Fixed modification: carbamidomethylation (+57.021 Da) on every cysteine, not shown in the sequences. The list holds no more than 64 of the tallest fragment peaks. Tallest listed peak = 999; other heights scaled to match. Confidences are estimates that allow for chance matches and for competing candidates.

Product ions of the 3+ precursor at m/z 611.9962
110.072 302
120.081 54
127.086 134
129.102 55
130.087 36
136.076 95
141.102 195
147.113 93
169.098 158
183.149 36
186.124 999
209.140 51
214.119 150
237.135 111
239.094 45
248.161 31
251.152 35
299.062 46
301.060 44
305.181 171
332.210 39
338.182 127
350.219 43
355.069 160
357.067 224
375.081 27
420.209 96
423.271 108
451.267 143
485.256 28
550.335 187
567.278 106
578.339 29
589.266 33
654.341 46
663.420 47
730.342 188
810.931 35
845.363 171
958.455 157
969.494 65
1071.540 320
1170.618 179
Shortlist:
#1 NVLSLHVLLDYFDGTK 99%
PTMs: none
Formula: C85H132N20O25
Mass error: -0.3 ppm
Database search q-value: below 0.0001
From protein: FAS1 domain-containing protein (A0A3Q7ELA6)
Position in protein: 77-92
Precursor neutral mass: 1832.967 Da
Peak annotations:
110.072 302 H immonium
120.081 54 F immonium
127.086 134 ?
129.102 55 y1-H2O
130.087 36 y1-NH3
136.076 95 Y immonium
141.102 195 ?
147.113 93 y1
169.098 158 ?
183.149 36 ?
186.124 999 a2
209.140 51 internal HV-CO
214.119 150 b2
237.135 111 internal HV
239.094 45 ?
248.161 31 y2
251.152 35 internal LH
299.062 46 ?
301.060 44 ?
305.181 171 y3
332.210 39 ?
338.182 127 internal SLH
350.219 43 internal LHV
355.069 160 ?
357.067 224 ?
375.081 27 ?
420.209 96 y4
423.271 108 ?
451.267 143 internal LSLH
485.256 28 ?
550.335 187 ?
567.278 106 y5
578.339 29 ?
589.266 33 ?
654.341 46 y11 2+
663.420 47 ?
730.342 188 y6
810.931 35 y14 2+
845.363 171 y7
958.455 157 y8
969.494 65 ?
1071.540 320 y9
1170.618 179 y10

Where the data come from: The sample derives from Solanum lycopersicum. Experimental condition: strain: Micro-Tom; material: stamens from 10 mm floral buds. Protease used: trypsin. The peptides were measured on Q Exactive.